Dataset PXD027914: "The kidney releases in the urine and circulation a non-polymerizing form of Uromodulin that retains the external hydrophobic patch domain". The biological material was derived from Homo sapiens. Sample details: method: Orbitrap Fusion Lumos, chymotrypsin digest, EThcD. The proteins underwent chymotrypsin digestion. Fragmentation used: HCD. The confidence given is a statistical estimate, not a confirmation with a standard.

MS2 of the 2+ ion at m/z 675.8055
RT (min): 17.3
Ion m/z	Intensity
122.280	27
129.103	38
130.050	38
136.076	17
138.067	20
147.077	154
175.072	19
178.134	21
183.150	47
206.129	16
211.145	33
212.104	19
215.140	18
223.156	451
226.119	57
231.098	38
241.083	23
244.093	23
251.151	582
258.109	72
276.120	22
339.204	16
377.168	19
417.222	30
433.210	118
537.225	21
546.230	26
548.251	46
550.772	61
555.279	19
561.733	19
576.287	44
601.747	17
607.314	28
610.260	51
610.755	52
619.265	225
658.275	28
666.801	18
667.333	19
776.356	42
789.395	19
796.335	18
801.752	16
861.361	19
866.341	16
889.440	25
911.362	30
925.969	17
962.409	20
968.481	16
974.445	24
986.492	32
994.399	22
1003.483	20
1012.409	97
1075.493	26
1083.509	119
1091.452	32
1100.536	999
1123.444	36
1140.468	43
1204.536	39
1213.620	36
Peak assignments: 147.077 y1 +Q; 276.120 y2 +E; 377.168 y3 +T; 796.335 y6 +KC[Carbamidomethyl]M; 911.362 y7 +D; 1012.409 y8 +T; 1140.468 y9 +Q; 619.265 y10 2+ +P; 211.145 b2 +LP; 339.204 b3 +Q; 555.279 b5 +TD; 974.445 b8 +KC[Carbamidomethyl]M; 1075.493 b9 +T; 1204.536 b10 +E; 130.050 y1-NH3; 258.109 y2-H2O; 994.399 y8-H2O; 1123.444 y9-NH3; 561.733 y9-H2O 2+; 610.260 y10-H2O 2+; 610.755 y10-NH3 2+; 183.150 a2; 666.801 precursor-H2O 2+
Sequences that fit:
1. LPQTDKC[Carbamidomethyl]MTEQ | 99%
Mods: carbamidomethylation on C7 | Elemental formula: C54H91N15O21S2 | Monoisotopic mass: 1349.5955 Da | Matched intensity: 26% | Cleavages seen: 8 of 10 | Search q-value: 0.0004 | From protein: Prostaglandin-H2 D-isomerase (PTGDS, P41222) | Taxon: Homo sapiens | Precursor neutral mass: 1349.596 Da | Stretches of unproven order: K6-M8